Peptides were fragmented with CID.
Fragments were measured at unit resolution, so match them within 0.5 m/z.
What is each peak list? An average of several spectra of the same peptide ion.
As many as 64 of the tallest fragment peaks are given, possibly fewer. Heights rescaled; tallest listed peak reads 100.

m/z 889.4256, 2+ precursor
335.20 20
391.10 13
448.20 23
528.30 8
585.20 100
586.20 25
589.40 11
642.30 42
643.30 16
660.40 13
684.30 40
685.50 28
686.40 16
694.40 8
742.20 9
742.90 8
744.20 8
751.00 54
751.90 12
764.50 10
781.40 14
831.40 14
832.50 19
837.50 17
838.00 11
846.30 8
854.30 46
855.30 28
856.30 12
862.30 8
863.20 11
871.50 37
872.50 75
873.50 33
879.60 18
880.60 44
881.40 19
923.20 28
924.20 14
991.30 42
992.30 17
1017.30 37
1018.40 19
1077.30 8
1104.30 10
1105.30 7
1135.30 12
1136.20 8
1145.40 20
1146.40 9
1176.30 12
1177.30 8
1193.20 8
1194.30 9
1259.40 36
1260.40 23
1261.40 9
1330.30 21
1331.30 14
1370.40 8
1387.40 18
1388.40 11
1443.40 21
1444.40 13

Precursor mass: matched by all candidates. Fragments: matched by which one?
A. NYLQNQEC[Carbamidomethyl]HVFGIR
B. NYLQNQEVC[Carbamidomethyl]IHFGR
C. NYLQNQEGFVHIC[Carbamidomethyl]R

Best fit: C

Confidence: confident
Ions assigned:
mz,ion
335.20,y2
391.10,b3
448.20,y3
585.20,y4
586.20,y4 M+1
684.30,y5
694.40,y11(2+)
744.20,b6-NH3
751.00,y12(2+)
831.40,y6
832.50,y13(2+)
880.60,p-H2O(2+)
1017.30,y8
1018.40,y8 M+1
1077.30,b9-NH3
1145.40,y9
1146.40,y9 M+1
1176.30,b10-NH3
1177.30,b10-NH3 M+1
1193.20,b10
1259.40,y10
1260.40,y10 M+1
1330.30,b11
1331.30,b11 M+1
1370.40,y11-NH3
1387.40,y11
1388.40,y11 M+1
1443.40,b12
1444.40,b12 M+1